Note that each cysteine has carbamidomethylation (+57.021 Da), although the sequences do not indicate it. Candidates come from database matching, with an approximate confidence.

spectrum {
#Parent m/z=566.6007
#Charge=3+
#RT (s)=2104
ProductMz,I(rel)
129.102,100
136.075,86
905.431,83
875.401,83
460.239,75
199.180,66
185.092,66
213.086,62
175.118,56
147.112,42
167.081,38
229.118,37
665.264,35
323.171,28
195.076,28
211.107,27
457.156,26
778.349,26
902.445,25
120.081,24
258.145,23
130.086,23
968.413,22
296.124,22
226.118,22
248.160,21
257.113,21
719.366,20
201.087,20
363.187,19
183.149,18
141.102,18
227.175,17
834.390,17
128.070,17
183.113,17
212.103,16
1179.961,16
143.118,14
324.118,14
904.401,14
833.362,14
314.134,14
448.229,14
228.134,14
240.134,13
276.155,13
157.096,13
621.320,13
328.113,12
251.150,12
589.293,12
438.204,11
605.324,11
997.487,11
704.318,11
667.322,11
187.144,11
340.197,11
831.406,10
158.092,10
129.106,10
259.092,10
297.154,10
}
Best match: (+26)-EGEDPNKAEELPSEK, probability 0.85
Modified residues: an acetaldehyde adduct on the N-terminus | Monoisotopic mass: 1696.7792 Da | Mass error: +0.6 ppm | Bond coverage: 8 of 14 | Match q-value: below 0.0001 | Measured neutral mass: 1696.780 Da
Peak identities: 128.070 a1, 129.102 y1-18, 130.086 y1-17, 147.112 y1, 185.092 a2, 195.076 b2-18, 213.086 b2, 258.145 y2-18, 276.155 y2, 314.134 a3, 324.118 b3-18, 340.197 int PNK, 363.187 y3, 457.156 b4, 460.239 y4, 621.320 y11(2+), 831.406 y7, 902.445 y8

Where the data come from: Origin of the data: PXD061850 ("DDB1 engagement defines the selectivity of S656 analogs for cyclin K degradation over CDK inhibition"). Source organism: Homo sapiens. Conditions of this sample: strain: OCI-AML5; material: cells. Proteolysis was carried out with trypsin. Tandem mass spectra were obtained on Q Exactive HF by means of HCD fragmentation.